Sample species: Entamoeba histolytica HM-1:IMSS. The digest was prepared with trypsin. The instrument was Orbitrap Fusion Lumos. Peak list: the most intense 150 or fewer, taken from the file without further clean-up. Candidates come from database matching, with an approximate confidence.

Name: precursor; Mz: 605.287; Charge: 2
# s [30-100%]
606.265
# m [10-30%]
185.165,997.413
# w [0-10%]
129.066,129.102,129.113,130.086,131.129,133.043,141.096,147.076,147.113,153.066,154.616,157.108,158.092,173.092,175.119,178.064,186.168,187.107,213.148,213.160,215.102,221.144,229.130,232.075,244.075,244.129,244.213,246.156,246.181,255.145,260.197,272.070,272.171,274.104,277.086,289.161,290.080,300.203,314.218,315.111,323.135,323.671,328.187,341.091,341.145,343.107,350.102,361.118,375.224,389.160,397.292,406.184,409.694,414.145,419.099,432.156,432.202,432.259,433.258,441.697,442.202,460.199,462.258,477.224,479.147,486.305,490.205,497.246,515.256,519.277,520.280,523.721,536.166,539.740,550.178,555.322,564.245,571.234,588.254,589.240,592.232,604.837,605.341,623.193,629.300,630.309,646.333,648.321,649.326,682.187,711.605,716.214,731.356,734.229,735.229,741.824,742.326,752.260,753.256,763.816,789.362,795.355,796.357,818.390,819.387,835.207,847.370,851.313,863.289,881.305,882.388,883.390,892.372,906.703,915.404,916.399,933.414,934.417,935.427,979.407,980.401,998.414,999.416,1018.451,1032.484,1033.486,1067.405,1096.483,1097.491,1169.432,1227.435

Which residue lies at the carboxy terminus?
The residue is lysine (K).

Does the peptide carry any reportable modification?
Yep: oxidation on M5.

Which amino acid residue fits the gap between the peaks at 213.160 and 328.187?
A gap of 115.027 fits aspartate (D), residue mass 115.027.

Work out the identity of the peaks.
y(1)-H2O at 129.10, y(1)-NH3 at 130.09, y(1) at 147.11, a(2) at 185.17, a(2) 13C at 186.17, b(2) at 213.16, y(2) at 246.18, internal-EGS at 274.10, b(3) at 328.19, internal-DSM(ox) at 350.10, y(3) at 375.22, y(8) 2+ at 441.70, y(8) 2+ 13C at 442.20, y(4) at 462.26, internal-DSM(ox)E at 479.15, y(9)-H2O 2+ at 490.21, y(5) at 519.28, y(5) 13C at 520.28, y(10)-H2O 2+ at 539.74, y(6)-H2O at 630.31, y(6) at 648.32, y(6) 13C at 649.33, y(7)-CH4SO at 731.36, y(7) at 795.36, y(7) 13C at 796.36, y(8)-CH4SO at 818.39, y(8)-CH4SO 13C at 819.39, y(8) at 882.39, y(8) 13C at 883.39, y(9)-CH4SO at 933.41, y(9)-CH4SO 13C at 934.42, y(9)-CH4SO 13C2 at 935.43, y(9)-H2O at 979.41, y(9) at 997.41, y(9) 13C at 998.41, y(9) 13C2 at 999.42, y(10)-CH4SO at 1032.48, y(10)-CH4SO 13C at 1033.49, y(10) at 1096.48, y(10) 13C at 1097.49

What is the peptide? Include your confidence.
IVDSM(ox)EGSEVK
Posterior probability: 0.99

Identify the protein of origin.
phosphatidylinositol 3-kinase (EHI_006130, C4M2P7), residues 68 to 78.

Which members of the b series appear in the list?
b2 and b3.

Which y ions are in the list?
y1, y2, y3, y4, y5, y6, y7, y8, y9 and y10.